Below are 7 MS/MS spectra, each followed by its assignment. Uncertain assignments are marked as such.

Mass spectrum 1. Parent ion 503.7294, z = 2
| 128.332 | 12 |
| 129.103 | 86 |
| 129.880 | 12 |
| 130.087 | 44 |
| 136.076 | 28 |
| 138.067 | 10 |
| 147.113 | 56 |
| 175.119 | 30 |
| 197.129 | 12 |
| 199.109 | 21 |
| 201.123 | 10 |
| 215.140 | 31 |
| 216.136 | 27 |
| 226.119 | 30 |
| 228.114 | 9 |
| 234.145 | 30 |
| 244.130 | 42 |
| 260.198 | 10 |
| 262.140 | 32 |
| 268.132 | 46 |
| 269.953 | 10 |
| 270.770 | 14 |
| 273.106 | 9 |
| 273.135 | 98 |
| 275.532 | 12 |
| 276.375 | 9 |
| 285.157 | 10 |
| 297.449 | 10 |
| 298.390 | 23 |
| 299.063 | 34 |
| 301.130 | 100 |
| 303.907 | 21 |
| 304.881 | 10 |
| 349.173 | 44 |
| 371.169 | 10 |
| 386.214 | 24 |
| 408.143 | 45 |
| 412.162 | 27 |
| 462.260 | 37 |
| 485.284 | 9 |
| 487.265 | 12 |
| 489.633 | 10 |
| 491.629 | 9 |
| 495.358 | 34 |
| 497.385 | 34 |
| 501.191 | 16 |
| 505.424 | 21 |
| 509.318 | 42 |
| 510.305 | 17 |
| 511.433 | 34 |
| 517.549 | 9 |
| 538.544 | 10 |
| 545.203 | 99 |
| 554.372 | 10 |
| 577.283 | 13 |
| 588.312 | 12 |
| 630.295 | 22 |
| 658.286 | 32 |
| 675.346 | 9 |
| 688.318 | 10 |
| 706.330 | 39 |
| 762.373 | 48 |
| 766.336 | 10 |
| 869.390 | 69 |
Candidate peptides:
  HYEDLSS[Formyl]K (confidence 0.45)
  HYEDLS[Formyl]SK (confidence 0.40)
Too few site-determining ions to place the modification firmly.
Species: Arabidopsis thaliana
Matched peaks, taking the likeliest candidate:
| 128.332 | 12 | ?
| 129.103 | 86 | y1-H2O
| 129.880 | 12 | ?
| 130.087 | 44 | y1-NH3
| 136.076 | 28 | imm(Y)
| 138.067 | 10 | ?
| 147.113 | 56 | y1
| 175.119 | 30 | ?
| 197.129 | 12 | ?
| 199.109 | 21 | ?
| 201.123 | 10 | internal-LS
| 215.140 | 31 | ?
| 216.136 | 27 | ?
| 226.119 | 30 | ?
| 228.114 | 9 | ?
| 234.145 | 30 | ?
| 244.130 | 42 | y2-H2O
| 260.198 | 10 | ?
| 262.140 | 32 | y2
| 268.132 | 46 | ?
| 269.953 | 10 | ?
| 270.770 | 14 | ?
| 273.106 | 9 | b4++
| 273.135 | 98 | a2
| 275.532 | 12 | ?
| 276.375 | 9 | ?
| 285.157 | 10 | ?
| 297.449 | 10 | ?
| 298.390 | 23 | ?
| 299.063 | 34 | ?
| 301.130 | 100 | b2
| 303.907 | 21 | ?
| 304.881 | 10 | ?
| 349.173 | 44 | y3
| 371.169 | 10 | ?
| 386.214 | 24 | ?
| 408.143 | 45 | internal-YED
| 412.162 | 27 | b3-H2O
| 462.260 | 37 | y4
| 485.284 | 9 | ?
| 487.265 | 12 | ?
| 489.633 | 10 | ?
| 491.629 | 9 | ?
| 495.358 | 34 | ?
| 497.385 | 34 | ?
| 501.191 | 16 | ?
| 505.424 | 21 | ?
| 509.318 | 42 | ?
| 510.305 | 17 | ?
| 511.433 | 34 | ?
| 517.549 | 9 | ?
| 538.544 | 10 | ?
| 545.203 | 99 | b4
| 554.372 | 10 | ?
| 577.283 | 13 | y5
| 588.312 | 12 | ?
| 630.295 | 22 | a5
| 658.286 | 32 | b5
| 675.346 | 9 | ?
| 688.318 | 10 | y6-H2O
| 706.330 | 39 | y6
| 762.373 | 48 | ?
| 766.336 | 10 | ?
| 869.390 | 69 | y7

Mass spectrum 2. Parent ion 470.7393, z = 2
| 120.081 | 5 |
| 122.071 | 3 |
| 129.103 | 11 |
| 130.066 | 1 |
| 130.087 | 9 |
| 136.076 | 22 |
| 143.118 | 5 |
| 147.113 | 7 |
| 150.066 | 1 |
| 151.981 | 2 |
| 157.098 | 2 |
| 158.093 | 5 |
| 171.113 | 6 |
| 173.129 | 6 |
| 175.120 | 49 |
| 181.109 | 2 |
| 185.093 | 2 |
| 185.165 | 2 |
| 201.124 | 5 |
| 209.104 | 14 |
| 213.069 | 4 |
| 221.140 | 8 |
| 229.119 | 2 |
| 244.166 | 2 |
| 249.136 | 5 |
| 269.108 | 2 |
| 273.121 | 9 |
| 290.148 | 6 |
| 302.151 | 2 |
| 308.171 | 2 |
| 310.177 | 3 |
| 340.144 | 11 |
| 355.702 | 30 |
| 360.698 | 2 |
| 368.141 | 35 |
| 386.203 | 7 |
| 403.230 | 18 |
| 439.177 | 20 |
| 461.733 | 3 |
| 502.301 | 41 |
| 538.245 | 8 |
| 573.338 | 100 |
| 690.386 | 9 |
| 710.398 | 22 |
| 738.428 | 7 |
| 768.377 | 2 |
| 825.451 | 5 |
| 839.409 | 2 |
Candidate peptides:
  [Formyl]-AMHAVIDR (confidence 0.90)
Mods: formylation on the N-terminus
Bond coverage: 6 of 7
Species: Arabidopsis thaliana
Matched peaks:
| 120.081 | 5 | ?
| 122.071 | 3 | ?
| 129.103 | 11 | ?
| 130.066 | 1 | ?
| 130.087 | 9 | ?
| 136.076 | 22 | ?
| 143.118 | 5 | internal-AV-CO
| 147.113 | 7 | ?
| 150.066 | 1 | ?
| 151.981 | 2 | ?
| 157.098 | 2 | ?
| 158.093 | 5 | y1-NH3
| 171.113 | 6 | internal-AV
| 173.129 | 6 | ?
| 175.120 | 49 | y1
| 181.109 | 2 | internal-HA-CO
| 185.093 | 2 | ?
| 185.165 | 2 | ?
| 201.124 | 5 | internal-ID-CO
| 209.104 | 14 | internal-HA
| 213.069 | 4 | b2-H2O
| 221.140 | 8 | ?
| 229.119 | 2 | internal-ID
| 244.166 | 2 | ?
| 249.136 | 5 | ?
| 269.108 | 2 | internal-MH
| 273.121 | 9 | y2-NH3
| 290.148 | 6 | y2
| 302.151 | 2 | ?
| 308.171 | 2 | internal-HAV
| 310.177 | 3 | ?
| 340.144 | 11 | a3
| 355.702 | 30 | y6++
| 360.698 | 2 | ?
| 368.141 | 35 | b3
| 386.203 | 7 | y3-NH3
| 403.230 | 18 | y3
| 439.177 | 20 | b4
| 461.733 | 3 | parent-H2O++
| 502.301 | 41 | y4
| 538.245 | 8 | b5
| 573.338 | 100 | y5
| 690.386 | 9 | ?
| 710.398 | 22 | y6
| 738.428 | 7 | ?
| 768.377 | 2 | ?
| 825.451 | 5 | ?
| 839.409 | 2 | ?

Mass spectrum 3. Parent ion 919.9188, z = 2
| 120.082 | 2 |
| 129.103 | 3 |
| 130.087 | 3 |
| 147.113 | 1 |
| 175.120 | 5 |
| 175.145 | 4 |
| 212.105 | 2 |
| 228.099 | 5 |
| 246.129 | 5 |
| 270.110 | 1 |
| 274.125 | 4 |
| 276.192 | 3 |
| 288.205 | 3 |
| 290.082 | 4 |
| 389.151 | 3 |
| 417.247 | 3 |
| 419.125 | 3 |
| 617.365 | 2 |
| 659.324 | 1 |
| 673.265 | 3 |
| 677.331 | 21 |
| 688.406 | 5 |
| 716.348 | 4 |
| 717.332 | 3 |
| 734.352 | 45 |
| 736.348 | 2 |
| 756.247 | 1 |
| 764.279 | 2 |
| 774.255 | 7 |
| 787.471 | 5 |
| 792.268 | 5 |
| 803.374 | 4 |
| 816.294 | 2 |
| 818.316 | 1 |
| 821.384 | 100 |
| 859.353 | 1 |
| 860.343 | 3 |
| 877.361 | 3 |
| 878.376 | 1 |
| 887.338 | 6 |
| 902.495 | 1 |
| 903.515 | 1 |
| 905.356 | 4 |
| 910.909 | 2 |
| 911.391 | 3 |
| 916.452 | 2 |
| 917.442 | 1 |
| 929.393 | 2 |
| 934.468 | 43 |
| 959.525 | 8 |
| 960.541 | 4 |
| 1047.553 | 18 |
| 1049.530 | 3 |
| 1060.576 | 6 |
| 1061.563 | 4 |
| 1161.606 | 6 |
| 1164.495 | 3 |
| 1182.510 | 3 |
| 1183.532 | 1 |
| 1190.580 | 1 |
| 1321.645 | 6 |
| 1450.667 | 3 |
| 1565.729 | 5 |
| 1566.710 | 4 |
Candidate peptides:
  VC[Propionamide]DEC[Carbamidomethyl]TTGDVATVELR (confidence 0.75)
  other (confidence 0.25)
Matched peaks:
| 120.082 | 2 | ?
| 129.103 | 3 | ?
| 130.087 | 3 | ?
| 147.113 | 1 | ?
| 175.120 | 5 | y1
| 175.145 | 4 | ?
| 212.105 | 2 | ?
| 228.099 | 5 | ?
| 246.129 | 5 | a2
| 270.110 | 1 | ?
| 274.125 | 4 | b2
| 276.192 | 3 | ?
| 288.205 | 3 | y2
| 290.082 | 4 | ?
| 389.151 | 3 | b3
| 417.247 | 3 | y3
| 419.125 | 3 | ?
| 617.365 | 2 | y5
| 659.324 | 1 | ?
| 673.265 | 3 | ?
| 677.331 | 21 | ?
| 688.406 | 5 | y6
| 716.348 | 4 | ?
| 717.332 | 3 | y13-NH3++
| 734.352 | 45 | ?
| 736.348 | 2 | ?
| 756.247 | 1 | ?
| 764.279 | 2 | ?
| 774.255 | 7 | ?
| 787.471 | 5 | y7
| 792.268 | 5 | ?
| 803.374 | 4 | ?
| 816.294 | 2 | ?
| 818.316 | 1 | ?
| 821.384 | 100 | ?
| 859.353 | 1 | ?
| 860.343 | 3 | ?
| 877.361 | 3 | ?
| 878.376 | 1 | ?
| 887.338 | 6 | ?
| 902.495 | 1 | y8
| 903.515 | 1 | ?
| 905.356 | 4 | ?
| 910.909 | 2 | parent-H2O++
| 911.391 | 3 | parent-NH3++
| 916.452 | 2 | ?
| 917.442 | 1 | ?
| 929.393 | 2 | ?
| 934.468 | 43 | ?
| 959.525 | 8 | y9
| 960.541 | 4 | ?
| 1047.553 | 18 | ?
| 1049.530 | 3 | ?
| 1060.576 | 6 | y10
| 1061.563 | 4 | ?
| 1161.606 | 6 | y11
| 1164.495 | 3 | ?
| 1182.510 | 3 | ?
| 1183.532 | 1 | ?
| 1190.580 | 1 | ?
| 1321.645 | 6 | y12
| 1450.667 | 3 | y13
| 1565.729 | 5 | y14
| 1566.710 | 4 | ?

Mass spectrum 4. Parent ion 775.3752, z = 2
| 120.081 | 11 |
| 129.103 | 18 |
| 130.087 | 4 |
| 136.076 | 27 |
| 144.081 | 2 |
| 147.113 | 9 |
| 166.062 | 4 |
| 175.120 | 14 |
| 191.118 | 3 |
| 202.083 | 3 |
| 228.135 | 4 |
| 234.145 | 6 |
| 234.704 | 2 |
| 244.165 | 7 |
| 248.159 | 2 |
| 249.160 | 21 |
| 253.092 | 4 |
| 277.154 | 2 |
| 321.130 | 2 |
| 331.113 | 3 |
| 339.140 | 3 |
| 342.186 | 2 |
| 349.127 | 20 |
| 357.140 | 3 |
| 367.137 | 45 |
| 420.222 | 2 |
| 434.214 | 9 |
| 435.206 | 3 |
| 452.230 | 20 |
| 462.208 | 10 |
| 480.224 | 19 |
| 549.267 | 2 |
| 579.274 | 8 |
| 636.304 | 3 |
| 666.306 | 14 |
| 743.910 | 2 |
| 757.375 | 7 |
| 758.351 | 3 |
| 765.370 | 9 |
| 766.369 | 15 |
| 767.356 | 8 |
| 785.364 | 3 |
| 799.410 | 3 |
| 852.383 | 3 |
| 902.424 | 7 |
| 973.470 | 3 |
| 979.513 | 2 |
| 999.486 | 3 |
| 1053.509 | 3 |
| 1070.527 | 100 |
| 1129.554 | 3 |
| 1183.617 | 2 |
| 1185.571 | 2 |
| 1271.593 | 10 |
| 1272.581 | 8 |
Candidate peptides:
  [Formyl]-HSNIPAHVSPC[Carbamidomethyl]FR (confidence 0.85)
  HS[Formyl]NIPAHVSPC[Carbamidomethyl]FR (confidence 0.05)
Too few site-determining ions to place the modification firmly.
Mods: formylation on the N-terminus and carbamidomethylation on C11
Bond coverage: 10 of 12
Matched peaks, taking the likeliest candidate:
| 120.081 | 11 | imm(F)
| 129.103 | 18 | ?
| 130.087 | 4 | ?
| 136.076 | 27 | ?
| 144.081 | 2 | ?
| 147.113 | 9 | ?
| 166.062 | 4 | b1
| 175.120 | 14 | y1
| 191.118 | 3 | ?
| 202.083 | 3 | internal-SN
| 228.135 | 4 | internal-NI
| 234.145 | 6 | ?
| 234.704 | 2 | ?
| 244.165 | 7 | ?
| 248.159 | 2 | ?
| 249.160 | 21 | ?
| 253.092 | 4 | b2
| 277.154 | 2 | ?
| 321.130 | 2 | ?
| 331.113 | 3 | ?
| 339.140 | 3 | a3
| 342.186 | 2 | ?
| 349.127 | 20 | b3-H2O
| 357.140 | 3 | ?
| 367.137 | 45 | b3
| 420.222 | 2 | ?
| 434.214 | 9 | b8-NH3++
| 435.206 | 3 | ?
| 452.230 | 20 | a4
| 462.208 | 10 | b4-H2O
| 480.224 | 19 | b4
| 549.267 | 2 | ?
| 579.274 | 8 | y4
| 636.304 | 3 | ?
| 666.306 | 14 | y5
| 743.910 | 2 | ?
| 757.375 | 7 | a7
| 758.351 | 3 | ?
| 765.370 | 9 | y6
| 766.369 | 15 | parent-H2O++
| 767.356 | 8 | b7-H2O
| 785.364 | 3 | b7
| 799.410 | 3 | ?
| 852.383 | 3 | ?
| 902.424 | 7 | y7
| 973.470 | 3 | y8
| 979.513 | 2 | ?
| 999.486 | 3 | ?
| 1053.509 | 3 | y9-NH3
| 1070.527 | 100 | y9
| 1129.554 | 3 | ?
| 1183.617 | 2 | y10
| 1185.571 | 2 | ?
| 1271.593 | 10 | ?
| 1272.581 | 8 | ?

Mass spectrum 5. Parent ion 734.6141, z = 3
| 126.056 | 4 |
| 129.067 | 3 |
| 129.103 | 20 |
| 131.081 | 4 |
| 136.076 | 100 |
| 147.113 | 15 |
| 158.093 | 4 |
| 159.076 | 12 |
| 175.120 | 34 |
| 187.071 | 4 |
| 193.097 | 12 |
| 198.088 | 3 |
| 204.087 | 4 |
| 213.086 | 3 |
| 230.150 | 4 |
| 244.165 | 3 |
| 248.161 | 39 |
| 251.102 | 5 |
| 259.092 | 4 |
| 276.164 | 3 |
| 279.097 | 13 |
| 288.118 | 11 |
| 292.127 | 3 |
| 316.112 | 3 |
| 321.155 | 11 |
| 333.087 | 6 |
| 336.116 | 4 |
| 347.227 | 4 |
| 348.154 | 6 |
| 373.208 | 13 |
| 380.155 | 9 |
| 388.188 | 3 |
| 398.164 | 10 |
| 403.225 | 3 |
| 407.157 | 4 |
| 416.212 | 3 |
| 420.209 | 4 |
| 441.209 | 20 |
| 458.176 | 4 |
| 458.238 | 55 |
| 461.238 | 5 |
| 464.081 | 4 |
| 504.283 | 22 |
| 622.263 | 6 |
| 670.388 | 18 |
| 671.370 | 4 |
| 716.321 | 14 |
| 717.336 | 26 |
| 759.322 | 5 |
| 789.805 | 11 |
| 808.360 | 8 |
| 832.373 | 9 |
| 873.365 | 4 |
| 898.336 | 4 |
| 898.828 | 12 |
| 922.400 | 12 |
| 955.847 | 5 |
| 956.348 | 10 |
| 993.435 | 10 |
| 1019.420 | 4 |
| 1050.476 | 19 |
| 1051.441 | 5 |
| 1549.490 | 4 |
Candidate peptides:
  AGYDGC[Carbamidomethyl]DAS[Formyl]SSTENHSDGDTK (confidence 0.25)
  AGYDGC[Carbamidomethyl]DASS[Formyl]STENHSDGDTK (confidence 0.25)
  AGYDGC[Carbamidomethyl]DASSS[Formyl]TENHSDGDTK (confidence 0.25)
  AGYDGC[Carbamidomethyl]DASSST[Formyl]ENHSDGDTK (confidence 0.10)
Too few site-determining ions to place the modification firmly.
Matched peaks, taking the likeliest candidate:
| 126.056 | 4 | ?
| 129.067 | 3 | b2
| 129.103 | 20 | y1-H2O
| 131.081 | 4 | ?
| 136.076 | 100 | imm(Y)
| 147.113 | 15 | y1
| 158.093 | 4 | ?
| 159.076 | 12 | ?
| 175.120 | 34 | ?
| 187.071 | 4 | ?
| 193.097 | 12 | ?
| 198.088 | 3 | ?
| 204.087 | 4 | ?
| 213.086 | 3 | ?
| 230.150 | 4 | y2-H2O
| 244.165 | 3 | ?
| 248.161 | 39 | y2
| 251.102 | 5 | ?
| 259.092 | 4 | ?
| 276.164 | 3 | ?
| 279.097 | 13 | ?
| 288.118 | 11 | ?
| 292.127 | 3 | b3
| 316.112 | 3 | ?
| 321.155 | 11 | ?
| 333.087 | 6 | internal-DGC[Carbamidomethyl]
| 336.116 | 4 | internal-GYD
| 347.227 | 4 | ?
| 348.154 | 6 | ?
| 373.208 | 13 | ?
| 380.155 | 9 | ?
| 388.188 | 3 | ?
| 398.164 | 10 | ?
| 403.225 | 3 | ?
| 407.157 | 4 | b4
| 416.212 | 3 | ?
| 420.209 | 4 | y4
| 441.209 | 20 | ?
| 458.176 | 4 | ?
| 458.238 | 55 | ?
| 461.238 | 5 | ?
| 464.081 | 4 | ?
| 504.283 | 22 | ?
| 622.263 | 6 | y6
| 670.388 | 18 | ?
| 671.370 | 4 | ?
| 716.321 | 14 | ?
| 717.336 | 26 | ?
| 759.322 | 5 | y7
| 789.805 | 11 | y15++
| 808.360 | 8 | ?
| 832.373 | 9 | ?
| 873.365 | 4 | y8
| 898.336 | 4 | y17++
| 898.828 | 12 | ?
| 922.400 | 12 | ?
| 955.847 | 5 | y18++
| 956.348 | 10 | y18++ M+1
| 993.435 | 10 | ?
| 1019.420 | 4 | ?
| 1050.476 | 19 | ?
| 1051.441 | 5 | ?
| 1549.490 | 4 | ?

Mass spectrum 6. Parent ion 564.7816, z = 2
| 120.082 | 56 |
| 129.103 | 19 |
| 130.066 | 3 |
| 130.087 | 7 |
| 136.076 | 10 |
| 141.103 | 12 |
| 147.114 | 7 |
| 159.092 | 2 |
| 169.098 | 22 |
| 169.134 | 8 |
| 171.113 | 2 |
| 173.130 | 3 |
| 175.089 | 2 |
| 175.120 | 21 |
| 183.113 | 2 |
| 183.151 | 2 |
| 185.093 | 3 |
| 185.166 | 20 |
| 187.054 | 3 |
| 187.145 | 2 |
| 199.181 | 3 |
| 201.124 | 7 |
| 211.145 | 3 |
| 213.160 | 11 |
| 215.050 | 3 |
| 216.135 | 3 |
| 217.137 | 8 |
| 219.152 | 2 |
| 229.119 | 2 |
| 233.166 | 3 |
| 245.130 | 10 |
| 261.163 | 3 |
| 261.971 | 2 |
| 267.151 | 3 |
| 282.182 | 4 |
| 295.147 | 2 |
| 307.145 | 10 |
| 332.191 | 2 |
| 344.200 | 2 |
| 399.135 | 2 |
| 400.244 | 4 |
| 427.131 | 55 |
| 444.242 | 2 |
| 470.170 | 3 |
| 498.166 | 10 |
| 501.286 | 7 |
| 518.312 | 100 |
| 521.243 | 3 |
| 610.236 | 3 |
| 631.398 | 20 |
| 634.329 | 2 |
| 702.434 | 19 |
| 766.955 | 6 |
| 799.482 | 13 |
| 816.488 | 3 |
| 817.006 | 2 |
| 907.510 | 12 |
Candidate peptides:
  C[Pyro-carbamidomethyl]ADPALPFVR (confidence 0.75)
  other (confidence 0.25)
Matched peaks:
| 120.082 | 56 | imm(F)
| 129.103 | 19 | ?
| 130.066 | 3 | ?
| 130.087 | 7 | ?
| 136.076 | 10 | ?
| 141.103 | 12 | internal-PA-CO
| 147.114 | 7 | ?
| 159.092 | 2 | ?
| 169.098 | 22 | internal-PA
| 169.134 | 8 | ?
| 171.113 | 2 | ?
| 173.130 | 3 | ?
| 175.089 | 2 | ?
| 175.120 | 21 | y1
| 183.113 | 2 | ?
| 183.151 | 2 | internal-LP-CO
| 185.093 | 3 | ?
| 185.166 | 20 | ?
| 187.054 | 3 | a2
| 187.145 | 2 | ?
| 199.181 | 3 | ?
| 201.124 | 7 | ?
| 211.145 | 3 | internal-LP
| 213.160 | 11 | ?
| 215.050 | 3 | b2
| 216.135 | 3 | ?
| 217.137 | 8 | internal-PF-CO
| 219.152 | 2 | ?
| 229.119 | 2 | ?
| 233.166 | 3 | ?
| 245.130 | 10 | internal-PF
| 261.163 | 3 | ?
| 261.971 | 2 | ?
| 267.151 | 3 | ?
| 282.182 | 4 | internal-PAL
| 295.147 | 2 | ?
| 307.145 | 10 | ?
| 332.191 | 2 | ?
| 344.200 | 2 | internal-PFV
| 399.135 | 2 | a4
| 400.244 | 4 | y7++
| 427.131 | 55 | b4
| 444.242 | 2 | ?
| 470.170 | 3 | a5
| 498.166 | 10 | b5
| 501.286 | 7 | y4-NH3
| 518.312 | 100 | y4
| 521.243 | 3 | ?
| 610.236 | 3 | ?
| 631.398 | 20 | y5
| 634.329 | 2 | ?
| 702.434 | 19 | y6
| 766.955 | 6 | ?
| 799.482 | 13 | y7
| 816.488 | 3 | ?
| 817.006 | 2 | ?
| 907.510 | 12 | ?

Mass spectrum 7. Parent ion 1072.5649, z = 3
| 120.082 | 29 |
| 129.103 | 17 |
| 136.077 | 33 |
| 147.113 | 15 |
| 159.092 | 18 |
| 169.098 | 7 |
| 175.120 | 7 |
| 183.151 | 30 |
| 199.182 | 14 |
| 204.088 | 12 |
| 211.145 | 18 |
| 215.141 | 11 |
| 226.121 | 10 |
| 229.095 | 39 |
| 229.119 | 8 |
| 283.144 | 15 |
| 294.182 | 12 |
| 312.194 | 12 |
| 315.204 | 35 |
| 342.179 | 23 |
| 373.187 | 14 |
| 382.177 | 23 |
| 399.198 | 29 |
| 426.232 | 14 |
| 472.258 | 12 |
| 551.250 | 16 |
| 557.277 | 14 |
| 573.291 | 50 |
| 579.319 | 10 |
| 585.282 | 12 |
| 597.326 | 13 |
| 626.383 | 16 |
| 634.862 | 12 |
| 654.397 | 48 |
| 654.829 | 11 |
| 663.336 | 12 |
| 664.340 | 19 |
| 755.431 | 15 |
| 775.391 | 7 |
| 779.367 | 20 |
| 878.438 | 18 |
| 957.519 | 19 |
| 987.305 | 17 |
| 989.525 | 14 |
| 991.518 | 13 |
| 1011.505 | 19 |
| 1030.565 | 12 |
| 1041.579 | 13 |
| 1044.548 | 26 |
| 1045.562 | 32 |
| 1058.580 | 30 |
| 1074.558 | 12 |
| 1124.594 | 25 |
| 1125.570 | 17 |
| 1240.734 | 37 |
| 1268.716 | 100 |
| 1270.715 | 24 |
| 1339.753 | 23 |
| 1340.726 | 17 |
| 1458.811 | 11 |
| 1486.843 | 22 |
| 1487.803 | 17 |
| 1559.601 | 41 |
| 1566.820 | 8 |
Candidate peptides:
  IIGFHGSAGGNLNSLGAYFAPLTTTTPLT[Formyl]PAK (confidence 0.30)
  IIGFHGSAGGNLNSLGAYFAPLTTTT[Formyl]PLTPAK (confidence 0.10)
  other (confidence 0.60)
Too few site-determining ions to place the modification firmly.
Matched peaks, taking the likeliest candidate:
| 120.082 | 29 | imm(F)
| 129.103 | 17 | y1-H2O
| 136.077 | 33 | imm(Y)
| 147.113 | 15 | y1
| 159.092 | 18 | ?
| 169.098 | 7 | ?
| 175.120 | 7 | ?
| 183.151 | 30 | ?
| 199.182 | 14 | a2
| 204.088 | 12 | ?
| 211.145 | 18 | ?
| 215.141 | 11 | ?
| 226.121 | 10 | ?
| 229.095 | 39 | internal-GGN
| 229.119 | 8 | ?
| 283.144 | 15 | ?
| 294.182 | 12 | internal-PLT-H2O
| 312.194 | 12 | internal-PLT
| 315.204 | 35 | y3
| 342.179 | 23 | internal-NLN
| 373.187 | 14 | ?
| 382.177 | 23 | internal-AYF
| 399.198 | 29 | internal-GNLN
| 426.232 | 14 | y4-H2O
| 472.258 | 12 | ?
| 551.250 | 16 | ?
| 557.277 | 14 | ?
| 573.291 | 50 | ?
| 579.319 | 10 | ?
| 585.282 | 12 | ?
| 597.326 | 13 | ?
| 626.383 | 16 | ?
| 634.862 | 12 | y12++
| 654.397 | 48 | ?
| 654.829 | 11 | b14-NH3++
| 663.336 | 12 | b14++
| 664.340 | 19 | ?
| 755.431 | 15 | y7
| 775.391 | 7 | b17-NH3++
| 779.367 | 20 | ?
| 878.438 | 18 | ?
| 957.519 | 19 | y9
| 987.305 | 17 | ?
| 989.525 | 14 | y19++
| 991.518 | 13 | ?
| 1011.505 | 19 | b11
| 1030.565 | 12 | ?
| 1041.579 | 13 | ?
| 1044.548 | 26 | ?
| 1045.562 | 32 | ?
| 1058.580 | 30 | y10
| 1074.558 | 12 | ?
| 1124.594 | 25 | b12
| 1125.570 | 17 | ?
| 1240.734 | 37 | ?
| 1268.716 | 100 | y12
| 1270.715 | 24 | ?
| 1339.753 | 23 | y13
| 1340.726 | 17 | ?
| 1458.811 | 11 | ?
| 1486.843 | 22 | y14
| 1487.803 | 17 | ?
| 1559.601 | 41 | ?
| 1566.820 | 8 | b17

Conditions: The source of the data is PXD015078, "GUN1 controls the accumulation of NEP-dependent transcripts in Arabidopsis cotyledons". This one is from Arabidopsis thaliana. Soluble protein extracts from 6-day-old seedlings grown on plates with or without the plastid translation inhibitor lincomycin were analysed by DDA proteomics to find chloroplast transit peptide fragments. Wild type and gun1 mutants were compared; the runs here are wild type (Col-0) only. Digestion of the proteins employed trypsin. Analysis was carried out on Q Exactive.